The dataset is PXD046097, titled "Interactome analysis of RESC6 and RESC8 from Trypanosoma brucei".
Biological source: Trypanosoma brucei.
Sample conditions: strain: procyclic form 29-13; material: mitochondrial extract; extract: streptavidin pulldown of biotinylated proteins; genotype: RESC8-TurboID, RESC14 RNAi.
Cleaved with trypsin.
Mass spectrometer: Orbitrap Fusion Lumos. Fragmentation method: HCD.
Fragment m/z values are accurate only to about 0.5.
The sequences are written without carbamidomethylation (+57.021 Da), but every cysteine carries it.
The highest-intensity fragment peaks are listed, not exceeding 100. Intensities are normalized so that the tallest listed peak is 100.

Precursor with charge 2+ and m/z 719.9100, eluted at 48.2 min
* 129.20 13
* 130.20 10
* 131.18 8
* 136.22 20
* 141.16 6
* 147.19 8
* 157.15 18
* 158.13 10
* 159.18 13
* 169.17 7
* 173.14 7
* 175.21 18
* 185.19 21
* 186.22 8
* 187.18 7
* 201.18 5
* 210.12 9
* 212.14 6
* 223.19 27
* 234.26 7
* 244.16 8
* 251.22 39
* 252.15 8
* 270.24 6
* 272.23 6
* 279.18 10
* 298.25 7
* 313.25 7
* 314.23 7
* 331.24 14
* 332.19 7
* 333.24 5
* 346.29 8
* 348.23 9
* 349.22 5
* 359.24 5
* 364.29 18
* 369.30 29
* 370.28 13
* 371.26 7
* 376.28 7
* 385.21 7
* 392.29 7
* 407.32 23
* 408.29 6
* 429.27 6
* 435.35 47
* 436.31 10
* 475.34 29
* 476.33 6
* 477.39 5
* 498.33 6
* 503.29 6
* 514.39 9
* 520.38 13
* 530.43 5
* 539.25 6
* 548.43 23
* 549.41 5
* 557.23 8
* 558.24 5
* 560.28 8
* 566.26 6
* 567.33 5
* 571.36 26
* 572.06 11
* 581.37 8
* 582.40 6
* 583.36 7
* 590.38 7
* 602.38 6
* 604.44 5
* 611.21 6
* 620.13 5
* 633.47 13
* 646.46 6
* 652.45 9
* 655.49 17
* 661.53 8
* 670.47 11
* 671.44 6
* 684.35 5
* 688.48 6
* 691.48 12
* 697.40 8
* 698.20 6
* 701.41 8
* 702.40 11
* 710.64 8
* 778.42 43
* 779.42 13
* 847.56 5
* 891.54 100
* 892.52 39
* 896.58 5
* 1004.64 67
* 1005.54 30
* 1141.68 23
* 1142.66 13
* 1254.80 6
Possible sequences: {"AILHILSTDVSGGR": 0.99}
Mods: none | Formula: C62H107N19O20 | Calculated mass: 1437.7940 Da | Precursor mass error: +8.0 ppm | Explained intensity: 51% | Protein match: Uncharacterized protein (Tb09.160.3050, Q38F97) | Position in protein: 237-250 | Species: Trypanosoma brucei | Observed mass: 1437.805 Da | Order taken from the database: A1-I2, S11-G13
Annotated peaks: 157.15 (y1-H2O or a2); 175.21 (y1); 185.19 (b2); 270.24 (a3); 272.23 (y3-NH3); 298.25 (b3); 346.29 (y7++); 359.24 (y4-NH3); 376.28 (y4); 407.32 (a4); 435.35 (b4); 436.31 (b4 iso1); 475.34 (y5); 476.33 (y5 iso1); 520.38 (a5); 530.43 (b5-H2O); 548.43 (b5); 549.41 (b5 iso1); 571.36 (y11++); 590.38 (y6); 661.53 (b6); 691.48 (y7); 778.42 (y8); 779.42 (y8 iso1); 891.54 (y9); 892.52 (y9 iso1); 1004.64 (y10); 1005.54 (y10 iso1); 1141.68 (y11); 1142.66 (y11 iso1); 1254.80 (y12)